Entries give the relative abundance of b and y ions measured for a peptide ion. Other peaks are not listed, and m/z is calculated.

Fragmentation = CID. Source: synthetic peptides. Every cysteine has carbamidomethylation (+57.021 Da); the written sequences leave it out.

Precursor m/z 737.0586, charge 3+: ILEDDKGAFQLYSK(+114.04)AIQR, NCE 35
227.175:5 "b2",
303.178:12 "y2",
356.218:3 "b3",
357.687:3 "b6²⁺",
365.222:4 "y5²⁺",
386.198:3 "b7²⁺",
408.738:11 "y6²⁺",
416.262:10 "y3",
421.716:1 "b8²⁺",
471.245:6 "b4",
487.299:57 "y4",
490.270:15 "y7²⁺",
495.251:1 "b9²⁺",
546.812:9 "y8²⁺",
559.280:16 "b10²⁺",
586.272:7 "b5",
610.841:3 "y9²⁺",
615.822:20 "b11²⁺",
684.375:15 "y10²⁺",
697.354:8 "b12²⁺",
714.367:7 "b6",
719.894:28 "y11²⁺",
729.437:19 "y5",
748.404:6 "y12²⁺",
771.388:3 "b7",
812.452:12 "y13²⁺",
816.469:56 "y6",
842.425:8 "b8",
861.938:10 "b14²⁺",
869.965:15 "y14²⁺",
897.457:9 "b15²⁺",
927.479:28 "y15²⁺",
953.999:14 "b16²⁺",
979.532:35 "y7",
989.494:9 "b9",
992.000:100 "y16²⁺",
1018.028:24 "b17²⁺",
1048.542:18 "y17²⁺",
1092.616:12 "y8",
1117.552:16 "b10",
1220.675:2 "y9",
1230.636:17 "b11",
1367.743:2 "y10",
1393.700:7 "b12",
1480.732:2 "b13"

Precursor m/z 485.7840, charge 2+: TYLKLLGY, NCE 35
182.081:5 "y1",
239.103:11 "y2",
265.118:35 "b2",
352.187:2 "y3",
378.202:6 "b3",
435.260:2 "y7²⁺",
465.271:2 "y4",
506.297:1 "b4",
593.366:17 "y5",
619.381:2 "b5",
706.450:100 "y6",
732.465:18 "b6",
789.487:7 "b7",
869.513:2 "y7"

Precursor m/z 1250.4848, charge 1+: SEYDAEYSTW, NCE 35
380.145:3 "b3",
495.172:5 "b4",
556.240:11 "y4",
566.209:7 "b5",
685.283:9 "y5",
695.252:35 "b6",
756.320:6 "y6",
858.315:100 "b7",
871.347:4 "y7",
945.347:49 "b8",
1034.410:16 "y8",
1046.395:70 "b9"

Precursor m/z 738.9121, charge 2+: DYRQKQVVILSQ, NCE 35
234.108:5 "y2",
347.193:7 "y3",
435.199:2 "b3",
460.277:7 "y4",
509.277:5 "b8²⁺",
521.816:3 "y9²⁺",
559.345:6 "y5",
563.257:2 "b4",
565.819:14 "b9²⁺",
599.867:8 "y10²⁺",
622.362:22 "b10²⁺",
658.413:3 "y6",
665.878:35 "b11²⁺",
681.399:100 "y11²⁺",
691.352:6 "b5",
786.472:2 "y7",
819.411:4 "b6",
914.567:1 "y8",
918.479:12 "b7",
1017.548:21 "b8",
1042.625:2 "y9",
1130.632:23 "b9",
1243.716:8 "b10",
1330.748:8 "b11"

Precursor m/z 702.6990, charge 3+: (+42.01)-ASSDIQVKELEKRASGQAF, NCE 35
237.123:8 "y2",
403.146:12 "b4",
432.738:16 "y8²⁺",
500.751:4 "b9²⁺",
509.235:4 "y5",
516.230:8 "b5",
553.801:24 "y10²⁺",
580.273:6 "y6",
618.323:12 "y11²⁺",
621.814:8 "b11²⁺",
644.289:6 "b6",
682.370:31 "y12²⁺",
685.862:27 "b12²⁺",
731.904:22 "y13²⁺",
736.374:10 "y7",
743.357:8 "b7",
763.912:4 "b13²⁺",
795.934:49 "y14²⁺",
799.431:8 "b14²⁺",
842.947:22 "b15²⁺",
852.476:65 "y15²⁺",
864.469:8 "y8",
871.452:31 "b8",
909.989:71 "y16²⁺",
935.487:90 "b17²⁺",
953.505:76 "y17²⁺",
971.005:82 "b18²⁺",
993.511:4 "y9",
997.021:100 "y18²⁺",
1000.495:14 "b9",
1106.595:2 "y10",
1113.579:2 "b10",
1242.621:2 "b11"

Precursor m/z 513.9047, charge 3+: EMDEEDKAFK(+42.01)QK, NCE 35
147.113:2 "y1",
223.142:5 "y3²⁺",
261.090:2 "b2",
275.171:15 "y2",
296.676:37 "y4²⁺",
332.195:15 "y5²⁺",
396.242:13 "y6²⁺",
439.166:2 "b7²⁺",
445.277:84 "y3",
453.756:59 "y7²⁺",
474.684:1 "b8²⁺",
505.160:34 "b4",
518.277:29 "y8²⁺",
582.798:49 "y9²⁺",
592.345:100 "y4",
633.271:1 "b10²⁺",
634.202:6 "b5",
640.312:100 "y10²⁺",
663.382:19 "y5",
705.832:1 "y11²⁺",
791.477:2 "y6",
1095.430:3 "b9"

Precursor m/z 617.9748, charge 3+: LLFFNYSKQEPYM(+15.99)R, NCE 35
227.175:5 "b2",
291.639:2 "y4²⁺",
374.244:2 "b3",
485.218:1 "y3",
527.753:3 "y8²⁺",
571.306:2 "b9²⁺",
582.270:16 "y4",
609.285:2 "y9²⁺",
635.355:7 "b5",
666.306:7 "y10²⁺",
711.313:2 "y5",
739.840:17 "y11²⁺",
813.375:100 "y12²⁺",
839.372:2 "y6",
869.917:6 "y13²⁺",
1013.545:2 "b8"

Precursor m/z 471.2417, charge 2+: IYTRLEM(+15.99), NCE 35
166.053:6 "y1",
277.155:30 "b2",
295.096:2 "y2",
378.202:4 "b3",
408.180:2 "y3",
414.700:11 "y6²⁺",
534.303:2 "b4",
564.281:6 "y4",
647.388:8 "b5",
665.329:100 "y5",
776.430:17 "b6",
828.392:9 "y6"

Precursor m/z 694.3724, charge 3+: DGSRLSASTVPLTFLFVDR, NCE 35
290.146:8 "y2",
389.214:16 "y3",
438.215:6 "b9²⁺",
449.245:2 "y7²⁺",
487.749:40 "b10²⁺",
529.273:1 "b5",
536.283:62 "y4",
554.313:96 "y9²⁺",
592.817:10 "b12²⁺",
603.848:10 "y10²⁺",
616.305:5 "b6",
643.341:15 "b13²⁺",
649.367:25 "y5",
654.372:2 "y11²⁺",
687.342:8 "b7",
716.875:9 "b14²⁺",
773.417:38 "b15²⁺",
774.374:9 "b8",
796.435:33 "y6",
833.464:3 "y15²⁺",
846.951:17 "b16²⁺",
875.422:15 "b9",
896.486:12 "b17²⁺",
897.483:20 "y7",
911.515:10 "y16²⁺",
953.999:4 "b18²⁺",
955.031:8 "y17²⁺",
974.490:88 "b10",
983.541:1 "y18²⁺",
1010.567:3 "y8",
1107.620:100 "y9",
1184.627:2 "b12"

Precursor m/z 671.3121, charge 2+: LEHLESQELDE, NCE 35
263.087:19 "y2",
376.171:7 "y3",
380.193:5 "b3",
483.730:10 "b8²⁺",
493.277:6 "b4",
505.214:6 "y4",
540.272:21 "b9²⁺",
550.249:1 "y9²⁺",
597.786:100 "b10²⁺",
614.770:10 "y10²⁺",
622.320:26 "b5",
633.273:8 "y5",
709.352:6 "b6",
720.305:12 "y6",
837.410:15 "b7",
849.347:2 "y7",
962.431:4 "y8",
966.453:31 "b8",
1079.537:71 "b9",
1099.490:2 "y9",
1194.564:17 "b10"

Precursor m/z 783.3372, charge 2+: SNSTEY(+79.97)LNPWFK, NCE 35
289.114:5 "b3",
294.181:10 "y2",
390.162:2 "b4",
480.261:6 "y3",
519.205:6 "b5",
577.313:100 "y4",
588.760:4 "y8²⁺",
639.284:14 "y9²⁺",
682.800:37 "y10²⁺",
691.356:48 "y5",
739.821:10 "y11²⁺",
762.234:14 "b6",
804.440:24 "y6",
875.318:14 "b7",
989.361:42 "b8",
1047.470:41 "y7",
1086.414:4 "b9",
1176.513:24 "y8",
1272.493:7 "b10",
1277.560:22 "y9",
1364.592:12 "y10",
1419.562:13 "b11"

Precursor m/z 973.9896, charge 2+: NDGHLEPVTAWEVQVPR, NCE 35
371.240:1 "y3",
424.158:5 "b4",
499.299:3 "y4",
537.242:11 "b5",
598.367:4 "y5",
610.788:16 "b11²⁺",
666.284:33 "b6",
727.410:5 "y6",
788.873:2 "b14²⁺",
830.944:4 "y14²⁺",
859.455:10 "y15²⁺",
862.405:5 "b8",
913.489:9 "y7",
916.968:2 "y16²⁺",
963.453:1 "b9",
984.526:7 "y8",
1034.490:5 "b10",
1085.574:13 "y9",
1184.642:2 "y10",
1220.569:3 "b11",
1281.695:100 "y11",
1349.612:5 "b12",
1410.738:35 "y12",
1448.680:4 "b13",
1523.822:16 "y13",
1576.739:3 "b14",
1675.807:8 "b15"

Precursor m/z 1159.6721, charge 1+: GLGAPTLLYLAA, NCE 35
610.356:3 "b7",
723.440:10 "b8",
861.508:11 "y8",
886.503:29 "b9",
932.545:3 "y9",
999.587:65 "b10",
1070.625:100 "b11"